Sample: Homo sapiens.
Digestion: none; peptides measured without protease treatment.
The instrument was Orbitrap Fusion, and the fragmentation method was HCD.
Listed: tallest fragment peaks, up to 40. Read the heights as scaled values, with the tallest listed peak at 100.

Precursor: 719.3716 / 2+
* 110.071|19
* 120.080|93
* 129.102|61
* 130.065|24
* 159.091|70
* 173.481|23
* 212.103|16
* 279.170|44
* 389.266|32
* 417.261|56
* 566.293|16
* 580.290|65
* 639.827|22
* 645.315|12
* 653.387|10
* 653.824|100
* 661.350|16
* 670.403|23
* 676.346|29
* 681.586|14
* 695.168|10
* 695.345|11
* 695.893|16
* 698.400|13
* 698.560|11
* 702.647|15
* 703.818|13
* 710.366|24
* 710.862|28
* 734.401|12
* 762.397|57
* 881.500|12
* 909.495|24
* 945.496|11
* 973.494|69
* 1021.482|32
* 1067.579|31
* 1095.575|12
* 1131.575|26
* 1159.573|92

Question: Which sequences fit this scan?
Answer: {"RLFPM(ox)TPNWFL": 0.99}

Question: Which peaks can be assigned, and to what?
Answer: 279.17 y2, 676.35 y5, 1021.48 y8, 417.26 b3, 661.35 b5, 762.40 b6, 973.49 b8, 1159.57 b9, 580.29 b9²⁺, 653.82 b10²⁺, 698.40 b6-CH4SO, 909.50 b8-CH4SO, 1095.58 b9-CH4SO, 645.32 b10-NH3²⁺, 389.27 a3, 734.40 a6, 945.50 a8, 1131.58 a9, 710.37 parent-H2O²⁺, 710.86 parent-NH3²⁺, 212.10 internal PN, 120.08 F immonium, 159.09 W immonium

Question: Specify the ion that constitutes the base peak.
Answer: m/z 653.824: b10²⁺, the first 10 residues (RLFPMTPNWF), charge 2+.

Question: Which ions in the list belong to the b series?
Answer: b3, b5, b6, b8, b9 and b10.

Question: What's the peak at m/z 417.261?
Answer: The signal at m/z 417.261 corresponds to b3, namely the first 3 residues (RLF), charge 1+.